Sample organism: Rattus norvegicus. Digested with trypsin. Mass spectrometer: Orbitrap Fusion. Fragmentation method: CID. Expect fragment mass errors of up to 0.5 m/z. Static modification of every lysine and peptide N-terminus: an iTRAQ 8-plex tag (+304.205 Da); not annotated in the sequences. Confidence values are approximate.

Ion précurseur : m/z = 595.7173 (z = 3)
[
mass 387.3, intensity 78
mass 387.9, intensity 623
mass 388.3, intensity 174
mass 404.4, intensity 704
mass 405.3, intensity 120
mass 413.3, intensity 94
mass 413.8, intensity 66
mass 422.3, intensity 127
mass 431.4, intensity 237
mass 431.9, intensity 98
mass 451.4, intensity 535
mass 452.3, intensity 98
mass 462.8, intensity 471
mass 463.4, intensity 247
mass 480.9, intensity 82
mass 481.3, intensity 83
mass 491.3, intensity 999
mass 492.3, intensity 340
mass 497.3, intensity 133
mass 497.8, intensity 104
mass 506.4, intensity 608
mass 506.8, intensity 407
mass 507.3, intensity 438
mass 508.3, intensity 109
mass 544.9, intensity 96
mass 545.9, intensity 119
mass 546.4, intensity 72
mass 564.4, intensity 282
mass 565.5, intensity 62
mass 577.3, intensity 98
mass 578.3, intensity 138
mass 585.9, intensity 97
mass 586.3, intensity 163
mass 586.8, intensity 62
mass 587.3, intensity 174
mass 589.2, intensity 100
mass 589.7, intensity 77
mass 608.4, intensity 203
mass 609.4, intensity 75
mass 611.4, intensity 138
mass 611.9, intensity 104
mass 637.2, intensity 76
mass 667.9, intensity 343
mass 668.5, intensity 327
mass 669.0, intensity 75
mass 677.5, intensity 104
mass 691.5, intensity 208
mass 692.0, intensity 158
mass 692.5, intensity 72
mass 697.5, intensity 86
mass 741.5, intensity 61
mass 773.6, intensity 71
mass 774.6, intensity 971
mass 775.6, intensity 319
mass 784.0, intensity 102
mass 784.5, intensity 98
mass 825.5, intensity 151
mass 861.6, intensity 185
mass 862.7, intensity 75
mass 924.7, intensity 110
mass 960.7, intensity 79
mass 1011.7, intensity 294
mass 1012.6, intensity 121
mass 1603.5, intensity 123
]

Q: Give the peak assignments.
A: 387.9 y4++; 404.4 b1; 405.3 b1 isotope; 413.3 b5++; 422.3 y5-H2O++; 431.4 y5++; 451.4 y1; 452.3 y1 isotope; 462.8 b6++; 480.9 y6++; 497.3 b7-H2O++; 506.4 b7++; 544.9 y7++; 545.9 b8-H2O++; 564.4 y2; 565.5 y2 isotope; 589.7 parent-H2O+++; 611.4 b9++; 667.9 b10++; 677.5 y3; 691.5 y10++; 697.5 b4; 774.6 y4; 775.6 y4 isotope; 825.5 b5; 861.6 y5; 862.7 y5 isotope; 924.7 b6; 960.7 y6; 1011.7 b7; 1012.6 b7 isotope

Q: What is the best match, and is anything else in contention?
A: VPPVQVSPLIK
Estimated probability: 99%
Could also be: none

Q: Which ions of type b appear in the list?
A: b1, b4, b5, b6, b7, b9 and b10.

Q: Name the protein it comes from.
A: ATP synthase F(0) complex subunit e, mitochondrial (Atp5me, P29419), residues 2 to 12.

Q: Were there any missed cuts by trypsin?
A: None.